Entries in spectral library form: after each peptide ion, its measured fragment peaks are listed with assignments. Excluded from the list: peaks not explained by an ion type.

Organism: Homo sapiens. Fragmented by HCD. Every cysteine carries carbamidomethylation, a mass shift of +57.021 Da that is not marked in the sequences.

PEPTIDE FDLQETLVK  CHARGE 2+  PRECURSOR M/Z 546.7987
120.081 100 immonium F
129.102 26 y1-H2O
130.086 15 y1-NH3
147.112 23 y1
185.164 8 int. LV-CO
187.143 7 int. TL-CO
201.123 12 int. DL-CO
213.159 6 int. LV
215.138 10 int. TL
229.117 6 int. DL
235.107 32 a2
242.148 9 int. LQ
246.180 13 y2
263.102 34 b2
359.263 5 y3
460.312 14 y4
589.354 27 y5
700.384 17 y6-NH3
717.413 27 y6
830.495 39 y7
945.522 29 y8
Match probability: 99%